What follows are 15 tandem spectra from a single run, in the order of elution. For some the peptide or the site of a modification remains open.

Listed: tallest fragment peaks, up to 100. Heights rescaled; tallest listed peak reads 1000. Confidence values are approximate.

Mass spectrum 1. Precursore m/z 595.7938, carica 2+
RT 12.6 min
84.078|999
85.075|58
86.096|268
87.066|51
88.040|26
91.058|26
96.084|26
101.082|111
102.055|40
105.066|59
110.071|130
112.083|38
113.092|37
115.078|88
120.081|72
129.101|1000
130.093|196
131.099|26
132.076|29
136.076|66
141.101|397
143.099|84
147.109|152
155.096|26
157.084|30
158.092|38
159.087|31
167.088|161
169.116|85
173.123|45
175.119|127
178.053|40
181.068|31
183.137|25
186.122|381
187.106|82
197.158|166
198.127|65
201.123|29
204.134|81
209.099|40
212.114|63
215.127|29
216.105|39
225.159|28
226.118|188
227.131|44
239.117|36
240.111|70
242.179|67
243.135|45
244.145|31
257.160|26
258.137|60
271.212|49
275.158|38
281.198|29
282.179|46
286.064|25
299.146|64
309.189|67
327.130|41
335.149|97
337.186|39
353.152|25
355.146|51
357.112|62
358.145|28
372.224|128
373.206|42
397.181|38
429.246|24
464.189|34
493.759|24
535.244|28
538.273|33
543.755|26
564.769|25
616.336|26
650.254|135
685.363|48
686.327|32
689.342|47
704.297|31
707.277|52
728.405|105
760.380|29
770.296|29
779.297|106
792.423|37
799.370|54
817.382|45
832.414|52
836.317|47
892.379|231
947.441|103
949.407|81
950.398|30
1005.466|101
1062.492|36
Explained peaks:
  175.119 y1
  335.149 y2
  464.189 y3
  650.254 y5
  779.297 y6
  892.379 y7
  1005.466 y8
  158.092 y1-NH3
  281.198 b2-H2O
  282.179 b2-NH3
  271.212 a2
  86.096 immonium L/I
  102.055 immonium E
Candidates:
- K(+57.02)LLEGEEC(+57.02)R [20%]
- (+57.02)-KLLEGEEC(+57.02)R [10%]
- KLLEGE(+57.02)EC(+57.02)R [5%]
The site of the modification is ambiguous.

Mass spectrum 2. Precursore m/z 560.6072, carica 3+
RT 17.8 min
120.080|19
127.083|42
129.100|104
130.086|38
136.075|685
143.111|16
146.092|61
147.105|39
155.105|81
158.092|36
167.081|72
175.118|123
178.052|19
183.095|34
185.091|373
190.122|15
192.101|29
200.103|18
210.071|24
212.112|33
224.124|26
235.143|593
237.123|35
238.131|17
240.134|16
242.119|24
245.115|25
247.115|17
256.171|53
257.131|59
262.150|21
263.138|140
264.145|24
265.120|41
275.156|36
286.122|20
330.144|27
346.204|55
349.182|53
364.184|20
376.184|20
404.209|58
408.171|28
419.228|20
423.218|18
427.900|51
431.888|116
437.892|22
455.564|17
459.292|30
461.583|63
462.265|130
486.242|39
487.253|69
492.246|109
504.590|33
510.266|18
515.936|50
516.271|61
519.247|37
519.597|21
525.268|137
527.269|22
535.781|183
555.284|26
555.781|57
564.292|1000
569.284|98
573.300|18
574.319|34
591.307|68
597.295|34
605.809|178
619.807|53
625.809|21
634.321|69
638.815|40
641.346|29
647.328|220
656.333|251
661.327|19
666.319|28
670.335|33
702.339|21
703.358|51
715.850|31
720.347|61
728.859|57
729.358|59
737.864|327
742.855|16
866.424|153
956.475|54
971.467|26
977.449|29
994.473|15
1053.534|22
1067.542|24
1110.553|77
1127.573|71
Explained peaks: no assignments
Candidates: unknown

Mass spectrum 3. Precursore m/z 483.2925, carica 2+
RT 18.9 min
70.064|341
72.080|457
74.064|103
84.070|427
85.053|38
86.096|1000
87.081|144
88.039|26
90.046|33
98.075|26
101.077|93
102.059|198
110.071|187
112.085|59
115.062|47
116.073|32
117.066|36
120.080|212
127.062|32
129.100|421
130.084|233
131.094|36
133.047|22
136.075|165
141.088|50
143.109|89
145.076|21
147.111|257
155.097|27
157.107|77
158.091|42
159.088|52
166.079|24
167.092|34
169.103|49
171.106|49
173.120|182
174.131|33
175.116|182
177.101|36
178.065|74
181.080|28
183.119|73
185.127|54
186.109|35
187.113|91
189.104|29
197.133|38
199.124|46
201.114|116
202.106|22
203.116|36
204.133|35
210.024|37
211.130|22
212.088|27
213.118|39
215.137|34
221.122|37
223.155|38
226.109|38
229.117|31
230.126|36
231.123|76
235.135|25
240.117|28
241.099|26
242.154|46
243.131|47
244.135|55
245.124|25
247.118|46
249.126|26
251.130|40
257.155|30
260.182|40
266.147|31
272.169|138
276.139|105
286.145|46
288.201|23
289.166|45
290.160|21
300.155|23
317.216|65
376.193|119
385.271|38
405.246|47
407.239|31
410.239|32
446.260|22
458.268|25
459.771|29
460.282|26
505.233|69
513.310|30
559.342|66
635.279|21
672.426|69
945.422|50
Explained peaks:
  147.111 y1
  317.216 y3
  446.260 y4
  559.342 y5
  672.426 y6
  405.246 y7²⁺
  407.239 b3
  410.239 b7²⁺
  130.084 y1-NH3
  300.155 IEG internal
  86.096 immonium L/I
  110.071 immonium H
Candidates:
- K(+27.99)HIIEGLK [45%]
- (+27.99)-KHIIEGLK [25%]
The site of the modification is ambiguous.

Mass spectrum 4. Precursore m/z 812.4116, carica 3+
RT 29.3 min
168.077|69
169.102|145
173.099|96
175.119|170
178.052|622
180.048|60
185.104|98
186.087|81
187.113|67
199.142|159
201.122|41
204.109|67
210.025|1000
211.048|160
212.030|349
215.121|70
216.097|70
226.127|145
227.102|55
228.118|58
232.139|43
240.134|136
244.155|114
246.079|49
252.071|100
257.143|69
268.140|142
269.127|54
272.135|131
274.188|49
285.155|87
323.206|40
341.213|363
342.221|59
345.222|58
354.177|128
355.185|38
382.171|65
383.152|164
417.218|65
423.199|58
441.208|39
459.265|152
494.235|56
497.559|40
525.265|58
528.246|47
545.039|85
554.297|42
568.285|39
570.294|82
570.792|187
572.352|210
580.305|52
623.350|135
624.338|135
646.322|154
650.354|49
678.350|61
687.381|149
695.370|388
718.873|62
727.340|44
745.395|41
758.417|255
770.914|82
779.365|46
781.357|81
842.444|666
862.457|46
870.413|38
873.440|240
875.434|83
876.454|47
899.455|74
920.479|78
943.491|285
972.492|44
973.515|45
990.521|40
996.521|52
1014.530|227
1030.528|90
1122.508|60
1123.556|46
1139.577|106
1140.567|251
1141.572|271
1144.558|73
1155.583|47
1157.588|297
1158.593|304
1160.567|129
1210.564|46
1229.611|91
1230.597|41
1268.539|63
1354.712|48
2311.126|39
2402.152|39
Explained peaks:
  175.119 y1
  232.139 y2
  417.218 y4
  646.322 y6
  745.395 y7
  842.444 y8
  943.491 y9
  1014.530 y10
  1229.611 y12
  624.338 b6
  695.370 b7
  920.479 b9
  528.246 y5-NH3
  996.521 y10-H2O
  1030.528 b10-H2O
  240.134 AAP internal
  354.177 PQQ internal
  441.208 PQQS internal
  525.265 PSPTAA internal
Candidates:
- (+57.02)-LPSPTAAPQQSASQATPVTQGQGR [70%]

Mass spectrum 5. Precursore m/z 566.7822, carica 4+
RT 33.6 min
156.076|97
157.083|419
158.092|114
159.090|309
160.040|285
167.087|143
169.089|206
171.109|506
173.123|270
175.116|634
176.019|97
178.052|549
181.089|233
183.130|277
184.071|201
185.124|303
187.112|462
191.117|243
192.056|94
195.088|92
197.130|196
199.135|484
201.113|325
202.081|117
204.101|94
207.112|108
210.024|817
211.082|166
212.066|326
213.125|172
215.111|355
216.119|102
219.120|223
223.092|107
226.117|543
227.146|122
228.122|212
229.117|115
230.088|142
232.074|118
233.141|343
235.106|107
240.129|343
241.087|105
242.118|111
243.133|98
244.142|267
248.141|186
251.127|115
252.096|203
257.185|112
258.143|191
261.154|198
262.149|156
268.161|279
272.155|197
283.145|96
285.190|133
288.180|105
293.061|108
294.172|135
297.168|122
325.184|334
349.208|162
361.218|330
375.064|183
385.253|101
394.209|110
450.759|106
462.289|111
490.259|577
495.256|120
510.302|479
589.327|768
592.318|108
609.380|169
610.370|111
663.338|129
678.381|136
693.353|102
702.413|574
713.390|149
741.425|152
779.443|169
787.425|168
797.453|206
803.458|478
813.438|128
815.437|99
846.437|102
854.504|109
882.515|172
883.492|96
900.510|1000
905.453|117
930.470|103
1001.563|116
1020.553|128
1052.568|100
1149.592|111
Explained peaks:
  349.208 y3
  462.289 y4
  713.390 y6
  1020.553 y9
  1149.592 y10
  202.081 b2
  184.071 b2-H2O
Candidates:
- (+57.02)-GSLFAC(+57.02)SVVHEGLHNHLTTK [20%]
- GSLFAC(+57.02)SVVH(+57.02)EGLHNHLTTK [15%]
The site of the modification is ambiguous.

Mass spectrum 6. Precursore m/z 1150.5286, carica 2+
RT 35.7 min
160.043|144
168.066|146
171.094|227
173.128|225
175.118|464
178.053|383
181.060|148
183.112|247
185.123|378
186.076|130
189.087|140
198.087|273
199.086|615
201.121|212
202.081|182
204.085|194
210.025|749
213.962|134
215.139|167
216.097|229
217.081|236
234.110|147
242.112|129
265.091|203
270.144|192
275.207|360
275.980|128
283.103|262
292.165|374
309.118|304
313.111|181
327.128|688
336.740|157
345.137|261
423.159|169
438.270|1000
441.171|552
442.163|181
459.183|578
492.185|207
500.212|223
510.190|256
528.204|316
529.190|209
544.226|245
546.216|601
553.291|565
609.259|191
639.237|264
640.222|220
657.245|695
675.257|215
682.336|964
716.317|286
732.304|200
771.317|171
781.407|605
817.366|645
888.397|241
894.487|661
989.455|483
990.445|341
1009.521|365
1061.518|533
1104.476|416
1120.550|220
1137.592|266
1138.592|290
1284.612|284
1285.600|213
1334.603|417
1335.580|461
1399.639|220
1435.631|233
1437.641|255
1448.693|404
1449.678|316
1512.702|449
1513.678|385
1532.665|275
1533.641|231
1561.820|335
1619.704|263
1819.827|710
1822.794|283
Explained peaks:
  275.207 y2
  438.270 y3
  553.291 y4
  682.336 y5
  781.407 y6
  894.487 y7
  1009.521 y8
  1137.592 y9
  1284.612 y10
  1512.702 y12
  217.081 b2
  345.137 b3
  459.183 b4
  546.216 b5
  675.257 b6
  1120.550 y9-NH3
  1448.693 y12-CH4SO
  327.128 b3-H2O
  441.171 b4-H2O
  442.163 b4-NH3
  528.204 b5-H2O
  529.190 b5-NH3
  657.245 b6-H2O
  771.317 b7-NH3
  189.087 a2
  1138.592 y9 M+1
Candidates:
- (+27.99)-TSQNSELNNM(+15.99)QDLVEDYKK [75%]
- TS(+27.99)QNSELNNM(+15.99)QDLVEDYKK [5%]
The site of the modification is ambiguous.
Source protein: Keratin, type II cytoskeletal 2 epidermal (KRT2, P35908)
Protein's organism: Homo sapiens

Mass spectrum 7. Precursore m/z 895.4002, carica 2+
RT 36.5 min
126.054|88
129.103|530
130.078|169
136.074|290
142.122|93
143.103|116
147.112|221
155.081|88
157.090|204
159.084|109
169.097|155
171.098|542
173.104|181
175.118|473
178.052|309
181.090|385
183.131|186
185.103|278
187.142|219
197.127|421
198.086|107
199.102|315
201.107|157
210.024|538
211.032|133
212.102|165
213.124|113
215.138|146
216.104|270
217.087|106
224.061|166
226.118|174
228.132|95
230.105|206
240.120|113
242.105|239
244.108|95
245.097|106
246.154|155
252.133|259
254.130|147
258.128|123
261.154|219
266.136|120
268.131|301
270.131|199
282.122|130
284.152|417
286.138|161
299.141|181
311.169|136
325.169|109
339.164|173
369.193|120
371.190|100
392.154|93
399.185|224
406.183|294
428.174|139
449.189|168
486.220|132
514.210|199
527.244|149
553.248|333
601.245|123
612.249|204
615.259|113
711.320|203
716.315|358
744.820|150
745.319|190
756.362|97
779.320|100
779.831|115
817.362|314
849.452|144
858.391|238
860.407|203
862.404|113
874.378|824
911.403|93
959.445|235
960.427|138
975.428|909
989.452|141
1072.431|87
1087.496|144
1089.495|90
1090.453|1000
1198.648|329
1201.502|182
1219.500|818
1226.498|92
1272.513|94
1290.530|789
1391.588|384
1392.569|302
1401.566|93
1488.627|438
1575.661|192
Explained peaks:
  175.118 y1
  246.154 y2
  406.183 y3
  553.248 y4
  716.315 y5
  817.362 y6
  989.452 y8
  1290.530 y10
  1391.588 y11
  1488.627 y12
  744.820 y12²⁺
  486.220 y8-H2O²⁺
  1272.513 y10-H2O
  136.074 immonium Y
  745.319 y12²⁺ M+1
Candidates:
- TSLPTED(+57.02)TATYFC(+57.02)AR [35%]
- TSLPTE(+57.02)DTATYFC(+57.02)AR [35%]
The site of the modification is ambiguous.

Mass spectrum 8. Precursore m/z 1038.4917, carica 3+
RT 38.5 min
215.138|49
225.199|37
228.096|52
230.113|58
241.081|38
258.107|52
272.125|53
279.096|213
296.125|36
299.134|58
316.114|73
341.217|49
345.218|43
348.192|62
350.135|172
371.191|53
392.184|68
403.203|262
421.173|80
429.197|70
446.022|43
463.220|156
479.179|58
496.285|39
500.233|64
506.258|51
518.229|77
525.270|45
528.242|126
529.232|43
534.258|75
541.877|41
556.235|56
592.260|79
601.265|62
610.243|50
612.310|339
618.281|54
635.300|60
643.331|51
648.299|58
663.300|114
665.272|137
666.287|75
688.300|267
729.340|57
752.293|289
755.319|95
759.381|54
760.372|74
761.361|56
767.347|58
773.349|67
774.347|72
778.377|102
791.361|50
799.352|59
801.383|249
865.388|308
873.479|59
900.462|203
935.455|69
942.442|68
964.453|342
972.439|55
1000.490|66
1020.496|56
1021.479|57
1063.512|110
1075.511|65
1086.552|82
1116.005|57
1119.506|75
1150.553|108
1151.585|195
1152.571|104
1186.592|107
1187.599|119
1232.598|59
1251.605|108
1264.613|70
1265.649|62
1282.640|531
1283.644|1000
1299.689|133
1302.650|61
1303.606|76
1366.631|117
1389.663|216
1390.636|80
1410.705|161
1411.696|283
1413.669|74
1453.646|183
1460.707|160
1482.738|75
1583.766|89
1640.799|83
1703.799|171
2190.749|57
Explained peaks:
  403.203 y3
  518.229 y4
  752.293 y6
  865.388 y7
  215.138 b2
  1021.479 b9
  601.265 y5-CH4SO
  688.300 y6-CH4SO
  801.383 y7-CH4SO
Candidates:
- TLYDAELSQLQQDVTDTN(+0.98)VILSM(+15.99)DNNR [35%]
- TLYDAELSQLQQDVTDTNVILSM(+15.99)DNNR picked at isotope +1 [30%]
- TLYDAELSQLQ(+0.98)QDVTDTNVILSM(+15.99)DNNR [10%]
- TLYDAELSQLQQ(+0.98)DVTDTNVILSM(+15.99)DNNR [10%]
The 1 Da shift has two readings: isotope or deamidation.
Source protein: Keratin, type II cytoskeletal 2 epidermal (Krt2, Q3TTY5)
Protein's organism: Mus musculus

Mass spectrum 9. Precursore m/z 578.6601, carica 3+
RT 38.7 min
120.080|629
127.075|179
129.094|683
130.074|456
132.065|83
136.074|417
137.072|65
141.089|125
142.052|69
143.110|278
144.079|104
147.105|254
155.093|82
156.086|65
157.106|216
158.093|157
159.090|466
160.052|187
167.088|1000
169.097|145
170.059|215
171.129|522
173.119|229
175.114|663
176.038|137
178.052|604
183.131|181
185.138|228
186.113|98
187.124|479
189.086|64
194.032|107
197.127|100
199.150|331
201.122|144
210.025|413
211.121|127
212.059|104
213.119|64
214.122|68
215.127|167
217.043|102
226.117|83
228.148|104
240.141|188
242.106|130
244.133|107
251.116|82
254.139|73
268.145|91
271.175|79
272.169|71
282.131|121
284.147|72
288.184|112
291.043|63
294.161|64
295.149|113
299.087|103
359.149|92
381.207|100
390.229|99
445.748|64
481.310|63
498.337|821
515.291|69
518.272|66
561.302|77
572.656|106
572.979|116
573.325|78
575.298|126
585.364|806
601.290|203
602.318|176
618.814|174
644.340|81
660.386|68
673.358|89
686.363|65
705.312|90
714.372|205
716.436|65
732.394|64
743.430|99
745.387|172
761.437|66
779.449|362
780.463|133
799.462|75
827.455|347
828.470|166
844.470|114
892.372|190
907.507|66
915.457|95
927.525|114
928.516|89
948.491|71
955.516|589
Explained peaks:
  498.337 y4
  585.364 y5
  779.449 y6
  390.229 y6²⁺
  907.507 y7
  601.290 b5
  714.372 b6
  827.455 b7
  955.516 b8
  575.298 b9²⁺
  618.814 b10²⁺
  157.106 y1-H2O
  158.093 y1-NH3
  271.175 y2-NH3
  481.310 y4-NH3
  761.437 y6-H2O
  445.748 y7-NH3²⁺
  197.127 b2-H2O
  799.462 a7
  927.525 a8
  572.656 prec-H2O³⁺
  572.979 prec-NH3³⁺
Candidates:
- TLDRDLLQH(+57.02)SPLLR [40%]

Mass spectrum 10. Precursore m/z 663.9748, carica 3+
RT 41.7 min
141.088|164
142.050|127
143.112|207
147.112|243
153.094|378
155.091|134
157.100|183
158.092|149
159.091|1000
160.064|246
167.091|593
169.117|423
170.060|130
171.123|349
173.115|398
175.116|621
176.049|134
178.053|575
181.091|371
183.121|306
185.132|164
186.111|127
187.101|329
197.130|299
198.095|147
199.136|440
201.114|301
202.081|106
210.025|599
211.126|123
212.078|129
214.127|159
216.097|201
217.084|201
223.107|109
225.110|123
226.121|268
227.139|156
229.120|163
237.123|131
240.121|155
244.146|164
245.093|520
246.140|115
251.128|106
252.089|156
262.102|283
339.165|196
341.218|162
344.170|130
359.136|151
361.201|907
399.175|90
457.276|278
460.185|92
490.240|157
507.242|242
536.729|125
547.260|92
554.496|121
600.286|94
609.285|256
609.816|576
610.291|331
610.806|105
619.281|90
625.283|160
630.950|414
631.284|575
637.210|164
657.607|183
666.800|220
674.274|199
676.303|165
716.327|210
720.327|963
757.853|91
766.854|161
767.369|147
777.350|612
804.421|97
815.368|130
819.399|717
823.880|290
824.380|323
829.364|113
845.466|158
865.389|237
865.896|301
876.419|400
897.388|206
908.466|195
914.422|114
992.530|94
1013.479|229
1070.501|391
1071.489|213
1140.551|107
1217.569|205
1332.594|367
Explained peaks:
  175.116 y1
  361.201 y2
  490.240 y3
  676.303 y4
  777.350 y5
  876.419 y6
  1013.479 y7
  507.242 y7²⁺
  1070.501 y8
  1217.569 y9
  609.285 y9²⁺
  1332.594 y10
  666.800 y10²⁺
  716.327 y11²⁺
  766.854 y12²⁺
  823.880 y13²⁺
  897.388 y14²⁺
  630.950 y15³⁺
  197.130 b2
  815.368 b14²⁺
  158.092 y1-NH3
  600.286 y9-H2O²⁺
  757.853 y12-H2O²⁺
  359.136 PM(+15.99)N internal
  460.185 PM(+15.99)NT internal
  159.091 immonium W
  631.284 y15³⁺ M+1
  824.380 y13²⁺ M+1
Candidates:
- VPM(+15.99)NTVDFGHVTE(+57.02)EWR [25%]
- VPM(+15.99)NTVDFGHVTEE(+57.02)WR [25%]
- VPM(+15.99)NTVDFGH(+57.02)VTEEWR [20%]
The site of the modification is ambiguous.

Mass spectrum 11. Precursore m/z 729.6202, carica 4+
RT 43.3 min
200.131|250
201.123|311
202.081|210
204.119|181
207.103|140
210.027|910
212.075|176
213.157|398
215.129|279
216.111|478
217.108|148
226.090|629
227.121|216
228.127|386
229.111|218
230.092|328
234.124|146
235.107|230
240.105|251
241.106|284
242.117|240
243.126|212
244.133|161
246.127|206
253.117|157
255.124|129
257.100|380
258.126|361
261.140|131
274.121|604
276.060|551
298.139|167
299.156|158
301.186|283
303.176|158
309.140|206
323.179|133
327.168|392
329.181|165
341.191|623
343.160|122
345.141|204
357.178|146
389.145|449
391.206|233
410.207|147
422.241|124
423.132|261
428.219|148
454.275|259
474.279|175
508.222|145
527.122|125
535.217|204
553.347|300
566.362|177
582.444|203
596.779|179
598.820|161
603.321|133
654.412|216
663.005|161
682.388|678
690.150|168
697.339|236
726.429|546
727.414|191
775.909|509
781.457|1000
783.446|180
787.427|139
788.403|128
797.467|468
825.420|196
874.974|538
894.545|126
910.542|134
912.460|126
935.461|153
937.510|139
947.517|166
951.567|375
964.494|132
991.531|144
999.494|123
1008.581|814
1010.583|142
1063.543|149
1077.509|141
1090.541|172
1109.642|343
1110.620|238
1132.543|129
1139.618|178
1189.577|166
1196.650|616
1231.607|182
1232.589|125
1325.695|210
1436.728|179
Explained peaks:
  341.191 y2
  454.275 y3
  553.347 y4
  682.388 y5
  781.457 y6
  894.545 y7
  951.567 y8
  1008.581 y9
  1109.642 y10
  1196.650 y11
  1325.695 y12
  274.121 b2
  389.145 b3
  1231.607 b23²⁺
  323.179 y2-H2O
  1436.728 y13-NH3
  246.127 a2
  327.168 PQT internal
  329.181 TGGI internal
  345.141 QES internal
  423.132 C(+57.02)DF internal
Candidates:
- IC(+57.02)DFSNASKPQTIQESTGGIVEVLH(+57.02)K [70%]

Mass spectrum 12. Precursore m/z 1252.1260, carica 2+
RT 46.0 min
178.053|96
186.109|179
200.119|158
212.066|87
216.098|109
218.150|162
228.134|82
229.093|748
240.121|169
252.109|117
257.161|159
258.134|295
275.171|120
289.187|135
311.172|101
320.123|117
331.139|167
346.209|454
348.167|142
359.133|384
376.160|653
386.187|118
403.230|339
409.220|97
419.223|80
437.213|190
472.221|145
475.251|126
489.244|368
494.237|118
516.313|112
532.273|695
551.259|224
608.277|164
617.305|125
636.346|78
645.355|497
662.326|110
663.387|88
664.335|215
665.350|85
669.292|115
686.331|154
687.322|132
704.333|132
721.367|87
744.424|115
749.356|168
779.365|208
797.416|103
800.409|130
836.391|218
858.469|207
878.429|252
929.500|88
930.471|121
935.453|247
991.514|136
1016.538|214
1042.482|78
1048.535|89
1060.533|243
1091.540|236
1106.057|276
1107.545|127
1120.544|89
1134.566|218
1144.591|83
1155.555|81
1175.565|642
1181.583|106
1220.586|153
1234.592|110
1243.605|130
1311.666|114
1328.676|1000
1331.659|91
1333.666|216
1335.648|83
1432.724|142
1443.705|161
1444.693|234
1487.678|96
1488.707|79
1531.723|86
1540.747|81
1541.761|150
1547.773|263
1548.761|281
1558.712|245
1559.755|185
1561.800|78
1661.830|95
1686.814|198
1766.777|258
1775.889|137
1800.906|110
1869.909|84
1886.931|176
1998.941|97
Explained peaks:
  275.171 y2
  346.209 y3
  475.251 y4
  532.273 y5
  645.355 y6
  744.424 y7
  858.469 y8
  929.500 y9
  1016.538 y10
  1144.591 y11
  1328.676 y13
  1443.705 y14
  1558.712 y15
  1686.814 y16
  1886.931 y18
  229.093 b2
  376.160 b3
  489.244 b4
  617.305 b5
  704.333 b6
  1060.533 b9
  1175.565 b10
  257.161 y2-H2O
  1311.666 y13-NH3
  1869.909 y18-NH3
  935.453 y18-NH3²⁺
  212.066 b2-NH3
  359.133 b3-NH3
  472.221 b4-NH3
  686.331 b6-H2O
  779.365 b14-NH3²⁺
  348.167 a3
  1243.605 prec-NH3²⁺
  216.098 QS internal
Candidates:
- (+57.02)-NGFIQSLKDDPSQSANVLGEAQK [75%]

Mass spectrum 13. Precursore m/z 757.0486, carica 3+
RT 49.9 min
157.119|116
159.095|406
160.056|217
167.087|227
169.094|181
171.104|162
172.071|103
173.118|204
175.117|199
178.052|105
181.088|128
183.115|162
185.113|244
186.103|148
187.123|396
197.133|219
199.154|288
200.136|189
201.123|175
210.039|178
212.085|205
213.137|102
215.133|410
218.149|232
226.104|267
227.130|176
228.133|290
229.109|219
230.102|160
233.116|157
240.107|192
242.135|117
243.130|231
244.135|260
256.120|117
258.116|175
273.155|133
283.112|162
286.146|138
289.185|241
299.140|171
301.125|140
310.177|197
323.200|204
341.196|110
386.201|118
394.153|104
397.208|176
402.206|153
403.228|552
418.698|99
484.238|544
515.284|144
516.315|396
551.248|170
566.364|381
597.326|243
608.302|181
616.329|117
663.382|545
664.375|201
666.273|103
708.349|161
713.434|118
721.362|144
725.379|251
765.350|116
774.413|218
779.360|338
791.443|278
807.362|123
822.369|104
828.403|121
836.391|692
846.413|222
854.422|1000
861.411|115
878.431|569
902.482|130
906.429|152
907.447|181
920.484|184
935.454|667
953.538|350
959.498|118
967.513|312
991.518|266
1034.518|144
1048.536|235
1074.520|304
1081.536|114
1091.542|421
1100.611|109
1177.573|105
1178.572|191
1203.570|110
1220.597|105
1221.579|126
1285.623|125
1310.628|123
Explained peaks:
  310.177 y2
  397.208 y3
  484.238 y4
  597.326 y5
  725.379 y6
  854.422 y7
  967.513 y8
  1081.536 y9
  1310.628 y11
  1091.542 y18²⁺
  273.155 b2
  402.206 b3
  515.284 b4
  616.329 b5
  846.413 b7
  959.498 b8
  1074.520 b9
  708.349 b12²⁺
  1177.573 y10-H2O
  1178.572 y10-NH3
  828.403 b7-H2O
Candidates:
- SK(+57.02)ELTTEIDNNIEQISSYK [45%]
- (+57.02)-SKELTTEIDNNIEQISSYK [20%]
- SKE(+57.02)LTTEIDNNIEQISSYK [5%]
The site of the modification is ambiguous.

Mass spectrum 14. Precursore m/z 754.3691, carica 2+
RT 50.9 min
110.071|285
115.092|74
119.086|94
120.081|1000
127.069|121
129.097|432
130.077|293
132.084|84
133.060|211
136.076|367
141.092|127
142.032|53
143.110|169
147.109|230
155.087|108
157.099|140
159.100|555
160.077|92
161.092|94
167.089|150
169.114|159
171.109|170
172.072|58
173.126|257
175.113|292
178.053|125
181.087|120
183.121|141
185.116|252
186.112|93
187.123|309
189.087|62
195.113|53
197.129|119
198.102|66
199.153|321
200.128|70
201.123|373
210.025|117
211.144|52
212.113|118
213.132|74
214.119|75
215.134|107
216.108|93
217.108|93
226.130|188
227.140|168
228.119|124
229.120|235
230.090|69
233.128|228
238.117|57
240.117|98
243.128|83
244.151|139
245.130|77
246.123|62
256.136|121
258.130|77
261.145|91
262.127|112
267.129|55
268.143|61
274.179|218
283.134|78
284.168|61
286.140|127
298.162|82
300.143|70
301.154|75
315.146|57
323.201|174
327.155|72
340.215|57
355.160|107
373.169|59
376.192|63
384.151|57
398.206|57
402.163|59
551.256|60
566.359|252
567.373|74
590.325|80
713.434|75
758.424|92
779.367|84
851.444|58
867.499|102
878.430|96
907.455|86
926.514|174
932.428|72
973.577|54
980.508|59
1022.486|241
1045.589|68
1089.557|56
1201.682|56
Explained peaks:
  907.455 y8
  1022.486 y9
  229.120 b2
  286.140 b3
  373.169 b4
  355.160 b4-H2O
  201.123 a2
  120.081 immonium F
Candidates:
- DLGSLN(+0.98)GTFVNDVR [65%]

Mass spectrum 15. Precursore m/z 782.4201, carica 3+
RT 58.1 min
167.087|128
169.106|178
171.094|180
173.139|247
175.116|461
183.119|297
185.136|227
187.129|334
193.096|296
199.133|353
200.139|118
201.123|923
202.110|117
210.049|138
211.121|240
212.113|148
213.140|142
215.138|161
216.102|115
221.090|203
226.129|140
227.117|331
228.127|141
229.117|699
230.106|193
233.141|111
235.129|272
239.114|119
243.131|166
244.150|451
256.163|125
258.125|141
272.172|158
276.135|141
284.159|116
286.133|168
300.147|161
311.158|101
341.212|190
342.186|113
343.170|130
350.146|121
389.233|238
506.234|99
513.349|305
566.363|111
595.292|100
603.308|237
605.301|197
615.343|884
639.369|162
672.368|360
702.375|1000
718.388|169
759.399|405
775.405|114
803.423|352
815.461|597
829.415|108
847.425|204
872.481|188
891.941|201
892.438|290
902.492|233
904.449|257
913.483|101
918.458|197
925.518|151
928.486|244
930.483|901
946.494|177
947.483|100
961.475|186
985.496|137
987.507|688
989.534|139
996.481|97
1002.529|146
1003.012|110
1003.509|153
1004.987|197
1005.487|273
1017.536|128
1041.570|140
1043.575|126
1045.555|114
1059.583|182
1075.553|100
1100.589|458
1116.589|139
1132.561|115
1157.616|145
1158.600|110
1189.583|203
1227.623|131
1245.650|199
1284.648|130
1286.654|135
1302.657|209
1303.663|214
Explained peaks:
  175.116 y1
  615.343 y5
  702.375 y6
  815.461 y7
  930.483 y8
  1043.575 y9
  1100.589 y10
  1286.654 y11
  1002.529 y18²⁺
  229.117 b2
  847.425 b8
  946.494 b9
  1059.583 b10
  1245.650 b11
  1302.657 b12
  829.415 b8-H2O
  928.486 b9-H2O
  1041.570 b10-H2O
  1227.623 b11-H2O
  1284.648 b12-H2O
  201.123 a2
  256.163 VGV internal
  350.146 PDH internal
  506.234 PDHVG internal
  605.301 PDHVGV internal
  1303.663 b12 M+1
Candidates:
- EVLPDHVGVLE(+57.02)GIDLSPEITR [70%]

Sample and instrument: Origin (species): Mus musculus. The sample: extract: anti-Kv1.2 immunoprecipitate (CHAPS-solubilised). enzyme=trypsin. MS/MS acquired on Q Exactive.